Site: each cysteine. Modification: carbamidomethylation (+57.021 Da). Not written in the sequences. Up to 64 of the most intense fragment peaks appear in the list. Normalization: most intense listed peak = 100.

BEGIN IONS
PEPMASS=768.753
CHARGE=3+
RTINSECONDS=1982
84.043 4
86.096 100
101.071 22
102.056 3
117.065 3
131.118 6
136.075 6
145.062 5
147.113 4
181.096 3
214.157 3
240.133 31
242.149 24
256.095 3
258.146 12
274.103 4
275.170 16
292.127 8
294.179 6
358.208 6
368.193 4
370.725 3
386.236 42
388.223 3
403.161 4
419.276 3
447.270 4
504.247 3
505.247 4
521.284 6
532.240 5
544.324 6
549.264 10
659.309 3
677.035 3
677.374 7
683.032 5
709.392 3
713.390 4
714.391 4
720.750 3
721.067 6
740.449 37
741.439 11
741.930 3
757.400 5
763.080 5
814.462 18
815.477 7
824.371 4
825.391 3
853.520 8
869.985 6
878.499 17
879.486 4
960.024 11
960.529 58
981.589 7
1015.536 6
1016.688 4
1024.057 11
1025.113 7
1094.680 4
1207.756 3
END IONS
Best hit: GSLQYQFGSELLQLPVHLFK, 99%
PTMs: none | Intensity explained: 63%
What each peak is: imm. L/I (86.096), y6 (740.449), b3-H2O (240.133), int LQ (242.149), imm. Q (101.071), y14 2+ (814.462), y15 2+ (878.499), b3 (258.146), y16 2+ (960.024), y17 2+ (1024.057), b5 (549.264), y7 (853.520), int QY (292.127), y8 (981.589), y2 (294.179), y15-NH3 2+ (869.985), y4 (544.324), y17-NH3 2+ (1015.536), imm. Y (136.075), precursor-NH3 3+ (763.080), b2 (145.062), b5-NH3 (532.240), int GSE (274.103), y9 (1094.680), y1 (147.113), b4-H2O (368.193), int LPVH (447.270), imm. E-H2O (84.043), int GSE-H2O (256.095), int LQ-CO (214.157), a2 (117.065), y10 (1207.756), imm. E (102.056), y6 2+ (370.725), b6-H2O (659.309)

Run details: Proteins were cut into peptides with trypsin. Fragmentation mode: CID.